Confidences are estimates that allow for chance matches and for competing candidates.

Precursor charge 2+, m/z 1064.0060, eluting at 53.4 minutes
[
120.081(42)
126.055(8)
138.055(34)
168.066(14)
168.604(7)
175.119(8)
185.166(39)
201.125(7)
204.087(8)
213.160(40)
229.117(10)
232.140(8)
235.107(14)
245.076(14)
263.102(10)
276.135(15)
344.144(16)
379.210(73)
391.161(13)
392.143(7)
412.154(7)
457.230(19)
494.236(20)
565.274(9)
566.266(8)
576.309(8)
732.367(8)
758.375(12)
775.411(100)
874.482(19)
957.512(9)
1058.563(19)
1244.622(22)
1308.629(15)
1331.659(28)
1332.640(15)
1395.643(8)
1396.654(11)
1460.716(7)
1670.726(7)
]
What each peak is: y1 +R at 175.119 | y2 +G at 232.140 | y3 +F at 379.210 | y4 +D at 494.236 | y5 +A at 565.274 | y7 +PL at 775.411 | y8 +V at 874.482 | y12 at 1308.629 | b2 +IV at 213.160 | b4 +ED at 457.230 | y9-CH4SO at 957.512 | y10-CH4SO at 1058.563 | y12-CH4SO at 1244.622 | y13-CH4SO at 1331.659 | a2 at 185.166 | int. VE-CO at 201.125 | int. VE at 229.117 | int. DF-CO at 235.107 | int. ED at 245.076 | int. DF at 263.102 | int. FQ at 276.135 | int. VED at 344.144 | int. DFQ at 391.161 | int. EDF at 392.143 | immonium F at 120.081
Ranked matches:
#1 IVEDFQSGETM(+15.99)VPLADFGR [99%]
Mods: oxidation on M11
Calculated mass: 2125.9990 Da
Cleavages seen: 10 of 18
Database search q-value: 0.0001
Precursor neutral mass: 2125.997 Da
Cleavage: one end was not made by the enzyme
Order not fixed by the main ion series: I1-V2, E3-D4, F5-S7, G8-M11, P13-L14

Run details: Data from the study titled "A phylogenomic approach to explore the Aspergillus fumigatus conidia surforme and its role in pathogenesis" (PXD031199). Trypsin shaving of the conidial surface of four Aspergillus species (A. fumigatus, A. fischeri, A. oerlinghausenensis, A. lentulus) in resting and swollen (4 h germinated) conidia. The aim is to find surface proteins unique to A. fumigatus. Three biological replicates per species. The protease here was trypsin. Mass spectrometer used: Q Exactive HF.